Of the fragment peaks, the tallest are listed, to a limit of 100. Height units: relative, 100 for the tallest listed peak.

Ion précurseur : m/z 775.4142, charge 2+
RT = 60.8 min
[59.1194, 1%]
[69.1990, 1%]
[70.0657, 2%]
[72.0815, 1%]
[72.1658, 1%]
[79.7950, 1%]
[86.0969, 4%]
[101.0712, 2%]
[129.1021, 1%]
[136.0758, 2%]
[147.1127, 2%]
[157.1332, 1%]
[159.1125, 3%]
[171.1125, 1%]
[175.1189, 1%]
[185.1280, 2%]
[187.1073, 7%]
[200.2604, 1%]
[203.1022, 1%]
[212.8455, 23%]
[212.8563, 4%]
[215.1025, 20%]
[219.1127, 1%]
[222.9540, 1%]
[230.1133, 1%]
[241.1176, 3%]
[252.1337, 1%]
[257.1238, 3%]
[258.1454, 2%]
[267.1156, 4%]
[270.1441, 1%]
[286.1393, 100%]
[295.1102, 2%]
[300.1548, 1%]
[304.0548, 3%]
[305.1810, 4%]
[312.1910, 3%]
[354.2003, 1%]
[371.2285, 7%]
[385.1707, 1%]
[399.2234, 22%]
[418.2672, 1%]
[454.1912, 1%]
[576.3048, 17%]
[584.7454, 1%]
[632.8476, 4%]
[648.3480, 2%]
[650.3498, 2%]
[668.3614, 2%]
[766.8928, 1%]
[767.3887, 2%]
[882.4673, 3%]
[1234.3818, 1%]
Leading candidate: DVALPTAPHTEISAK
Probability correct: 99%
Chemical formula: C68H112N18O23
Calculated mass: 1548.8148 Da
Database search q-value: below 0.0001
Assigned peaks:
* 70.0657 = imm. P
* 72.0815 = imm. V
* 86.0969 = imm. L/I
* 129.1021 = y1-H2O
* 147.1127 = y1
* 157.1332 = AL-CO internal
* 171.1125 = VA internal
* 185.1280 = AL internal
* 187.1073 = a2
* 215.1025 = b2
* 252.1337 = PTA-H2O internal
* 258.1454 = a3
* 270.1441 = PTA internal
* 286.1393 = b3
* 305.1810 = y3
* 312.1910 = LPT internal
* 371.2285 = a4
* 399.2234 = b4
* 418.2672 = y4
* 576.3048 = y11++
* 632.8476 = y12++
* 650.3498 = b7-H2O
* 668.3614 = b7
* 882.4673 = y8

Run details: The sample analysed here came from Cryptococcus neoformans VNI. Sample conditions: strain: clinical isolate 2807 (VNI); material: cytoplasmic protein extract of yeast cells; medium: minimal medium. Protein cleavage by trypsin. Recorded on Q Exactive HF.